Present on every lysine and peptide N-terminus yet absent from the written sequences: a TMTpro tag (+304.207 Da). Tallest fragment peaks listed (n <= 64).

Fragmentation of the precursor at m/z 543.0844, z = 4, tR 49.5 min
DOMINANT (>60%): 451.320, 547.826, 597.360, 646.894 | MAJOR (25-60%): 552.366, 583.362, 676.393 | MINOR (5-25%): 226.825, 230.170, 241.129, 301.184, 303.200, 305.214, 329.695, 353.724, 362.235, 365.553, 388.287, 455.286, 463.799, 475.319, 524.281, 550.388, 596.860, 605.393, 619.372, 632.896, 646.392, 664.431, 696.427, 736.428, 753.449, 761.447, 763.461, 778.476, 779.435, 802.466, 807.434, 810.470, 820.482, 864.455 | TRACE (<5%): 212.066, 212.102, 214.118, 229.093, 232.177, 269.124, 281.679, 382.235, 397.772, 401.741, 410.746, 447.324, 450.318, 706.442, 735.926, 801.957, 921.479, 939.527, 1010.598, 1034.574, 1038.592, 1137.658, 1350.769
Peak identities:
451.320,y1
550.388,y2
664.431,y3
778.476,y4
362.235,b1
397.772,b2^2
455.286,b3^2
547.826,b5^2
597.360,b6^2
646.894,b7^2
696.427,b8^2
753.449,b9^2
810.470,b10^2
761.447,y4-NH3
801.957,b10-NH3^2
214.118,int VN
229.093,int NN
676.393,int KDQ
305.214,cleaved tag
802.466,b10-NH3^2 iso1
Candidate: GKDQGVVVNNVK 99%
Molecular formula: C77[13C]21H168N20[15N]6O27
Bond coverage: 10 of 11
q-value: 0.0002
Residues whose order the peaks leave open: Q4-G5

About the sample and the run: The proteins had been digested by trypsin. Analysis was carried out on Orbitrap Fusion Lumos.